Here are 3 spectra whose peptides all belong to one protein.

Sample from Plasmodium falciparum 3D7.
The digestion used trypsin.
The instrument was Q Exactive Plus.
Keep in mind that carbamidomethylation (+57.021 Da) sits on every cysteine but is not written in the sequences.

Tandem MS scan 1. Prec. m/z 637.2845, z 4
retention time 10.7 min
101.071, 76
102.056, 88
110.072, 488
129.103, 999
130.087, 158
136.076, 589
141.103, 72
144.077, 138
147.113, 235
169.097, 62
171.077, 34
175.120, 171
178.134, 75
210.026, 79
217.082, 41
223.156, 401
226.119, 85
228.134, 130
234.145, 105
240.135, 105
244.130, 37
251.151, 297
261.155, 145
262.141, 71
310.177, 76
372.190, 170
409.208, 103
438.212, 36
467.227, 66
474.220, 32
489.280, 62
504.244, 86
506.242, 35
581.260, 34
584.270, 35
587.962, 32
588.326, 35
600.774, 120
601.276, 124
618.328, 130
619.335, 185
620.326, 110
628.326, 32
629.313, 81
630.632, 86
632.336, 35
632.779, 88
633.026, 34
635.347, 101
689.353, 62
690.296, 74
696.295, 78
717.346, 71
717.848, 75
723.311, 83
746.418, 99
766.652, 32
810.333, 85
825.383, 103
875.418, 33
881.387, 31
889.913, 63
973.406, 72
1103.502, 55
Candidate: HITDNDNYKYDYEDQKNENK, probability 0.99
Labelled peaks: immonium Q at 101.07; immonium E at 102.06; immonium H at 110.07; y(1)-H2O at 129.10; y(1)-NH3 at 130.09; immonium Y at 136.08; y(1) at 147.11; internal TD at 217.08; a(2) at 223.16; y(2)-NH3 at 244.13; b(2) at 251.15; y(2) at 261.16; y(3)-H2O at 372.19; y(7)²⁺ at 438.21; b(4) at 467.23; y(4) at 504.24; b(5) at 581.26; y(9)²⁺ at 584.27; y(5) at 632.34; b(10)²⁺ at 632.78; precursor-NH3⁴⁺ at 633.03; b(11)²⁺ at 690.30; b(6) at 696.30; y(11)²⁺ at 723.31; b(7) at 810.33; y(7) at 875.42; b(8) at 973.41

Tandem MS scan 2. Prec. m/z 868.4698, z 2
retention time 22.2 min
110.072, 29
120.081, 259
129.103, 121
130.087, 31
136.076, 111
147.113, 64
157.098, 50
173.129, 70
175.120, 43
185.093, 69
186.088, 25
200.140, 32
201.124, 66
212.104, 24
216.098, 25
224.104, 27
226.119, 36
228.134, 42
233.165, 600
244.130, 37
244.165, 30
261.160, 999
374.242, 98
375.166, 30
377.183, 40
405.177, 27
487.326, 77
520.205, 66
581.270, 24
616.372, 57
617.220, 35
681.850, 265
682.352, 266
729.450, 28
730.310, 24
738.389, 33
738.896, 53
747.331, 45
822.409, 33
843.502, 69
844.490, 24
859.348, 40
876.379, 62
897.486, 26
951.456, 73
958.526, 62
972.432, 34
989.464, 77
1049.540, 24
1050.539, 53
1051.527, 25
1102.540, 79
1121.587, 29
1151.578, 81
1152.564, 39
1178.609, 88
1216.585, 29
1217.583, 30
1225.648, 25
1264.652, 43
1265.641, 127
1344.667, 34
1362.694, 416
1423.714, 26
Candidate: IFIPSGYDNLELINK, probability 0.99
Labelled peaks: immonium F at 120.08; y(1)-H2O at 129.10; y(1)-NH3 at 130.09; immonium Y at 136.08; y(1) at 147.11; internal PS-CO at 157.10; internal PS at 185.09; internal NL-CO at 200.14; internal NL at 228.13; a(2) at 233.17; y(2)-NH3 at 244.13; b(2) at 261.16; b(3) at 374.24; internal PSGY at 405.18; y(4) at 487.33; internal PSGYD at 520.21; y(5) at 616.37; y(12)²⁺ at 681.85; y(12)²⁺ M+1 at 682.35; y(6) at 729.45; y(13)²⁺ at 738.39; y(13)²⁺ M+1 at 738.90; y(7) at 843.50; y(8) at 958.53; b(9)-H2O at 989.46; y(9) at 1121.59; y(10) at 1178.61; y(11) at 1265.64; b(12)-H2O at 1344.67; b(12) at 1362.69

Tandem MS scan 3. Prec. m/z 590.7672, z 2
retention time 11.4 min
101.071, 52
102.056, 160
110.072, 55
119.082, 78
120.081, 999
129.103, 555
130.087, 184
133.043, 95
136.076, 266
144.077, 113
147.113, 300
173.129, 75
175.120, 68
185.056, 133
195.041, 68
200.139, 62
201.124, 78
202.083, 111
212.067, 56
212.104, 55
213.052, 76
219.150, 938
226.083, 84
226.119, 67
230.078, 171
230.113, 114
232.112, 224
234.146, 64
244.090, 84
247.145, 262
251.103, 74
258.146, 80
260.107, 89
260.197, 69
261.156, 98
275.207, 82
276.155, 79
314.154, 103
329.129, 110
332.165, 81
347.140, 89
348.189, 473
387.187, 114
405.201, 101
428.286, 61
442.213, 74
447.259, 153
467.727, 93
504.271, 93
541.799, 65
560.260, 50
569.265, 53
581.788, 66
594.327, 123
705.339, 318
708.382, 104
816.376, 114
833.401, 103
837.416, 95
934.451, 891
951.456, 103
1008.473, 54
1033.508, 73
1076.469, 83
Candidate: DNNENFVSNK, probability 0.99
Labelled peaks: immonium E at 102.06; immonium F at 120.08; y(1)-H2O at 129.10; y(1)-NH3 at 130.09; y(1) at 147.11; a(2) at 202.08; b(2)-H2O at 212.07; b(2)-NH3 at 213.05; b(2) at 230.08; y(2) at 261.16; y(3) at 348.19; y(4) at 447.26; y(5) at 594.33; y(7) at 837.42; y(8) at 951.46

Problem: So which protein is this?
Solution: Dynein intermediate light chain, putative (PF3D7_0906400, Q8I385).

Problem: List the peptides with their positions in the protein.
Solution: DNNENFVSNK (206-215), HITDNDNYKYDYEDQKNENK (307-326), IFIPSGYDNLELINK (693-707).

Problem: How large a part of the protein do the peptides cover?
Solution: The sequence coverage is 45 of 837 residues, equal to 5%.